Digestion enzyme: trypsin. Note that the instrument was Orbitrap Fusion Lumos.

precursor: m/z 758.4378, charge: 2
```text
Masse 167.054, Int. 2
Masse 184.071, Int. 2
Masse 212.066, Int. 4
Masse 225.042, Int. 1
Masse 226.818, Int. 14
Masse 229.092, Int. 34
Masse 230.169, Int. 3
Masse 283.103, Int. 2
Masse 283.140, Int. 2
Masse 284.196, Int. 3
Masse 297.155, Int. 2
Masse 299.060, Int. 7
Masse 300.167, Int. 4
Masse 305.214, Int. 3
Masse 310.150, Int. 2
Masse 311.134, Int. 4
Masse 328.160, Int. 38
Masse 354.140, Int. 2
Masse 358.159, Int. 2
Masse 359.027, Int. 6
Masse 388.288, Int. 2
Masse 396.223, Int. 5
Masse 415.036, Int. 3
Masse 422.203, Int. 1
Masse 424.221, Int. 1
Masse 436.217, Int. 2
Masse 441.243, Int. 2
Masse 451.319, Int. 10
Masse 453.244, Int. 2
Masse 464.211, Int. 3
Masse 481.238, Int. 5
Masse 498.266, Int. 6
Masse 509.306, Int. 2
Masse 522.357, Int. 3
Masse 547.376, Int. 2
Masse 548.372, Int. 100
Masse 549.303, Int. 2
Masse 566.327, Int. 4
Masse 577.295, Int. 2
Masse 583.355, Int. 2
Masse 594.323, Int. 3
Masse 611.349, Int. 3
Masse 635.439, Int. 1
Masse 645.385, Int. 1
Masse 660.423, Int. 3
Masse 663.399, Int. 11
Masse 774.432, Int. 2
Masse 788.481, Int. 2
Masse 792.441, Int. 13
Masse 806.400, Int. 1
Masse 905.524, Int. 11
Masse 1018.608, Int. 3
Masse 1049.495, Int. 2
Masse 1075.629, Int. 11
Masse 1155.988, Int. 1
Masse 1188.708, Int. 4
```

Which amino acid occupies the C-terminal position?
Lysine (K).

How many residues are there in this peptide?
A total of 11 residues.

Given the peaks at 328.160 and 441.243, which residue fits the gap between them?
Gap: 113.083 | Match: leucine or isoleucine (L/I) | Residue mass: 113.084

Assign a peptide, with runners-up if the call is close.
1) NNVIGLLEDPK[TMTpro] - 0.99

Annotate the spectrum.
m/z 212.066: b2-NH3
m/z 229.092: b2
m/z 284.196: internal IGL
m/z 300.167: a3
m/z 305.214: tag ion
m/z 310.150: b3-H2O
m/z 311.134: b3-NH3
m/z 328.160: b3
m/z 358.159: internal LED
m/z 424.221: b4-NH3
m/z 441.243: b4
m/z 451.319: y1
m/z 481.238: b5-NH3
m/z 498.266: b5
m/z 548.372: y2
m/z 583.355: a6
m/z 594.323: b6-NH3
m/z 611.349: b6
m/z 645.385: y3-H2O
m/z 663.399: y3
m/z 774.432: y4-H2O
m/z 792.441: y4
m/z 905.524: y5
m/z 1018.608: y6
m/z 1075.629: y7
m/z 1188.708: y8

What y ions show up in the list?
y1, y2, y3, y4, y5, y6, y7 and y8.

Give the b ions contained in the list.
b2, b3, b4, b5 and b6.

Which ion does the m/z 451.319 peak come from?
m/z 451.319 is y1: the last residue (K), charge 1+.

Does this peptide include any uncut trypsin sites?
No missed cleavages.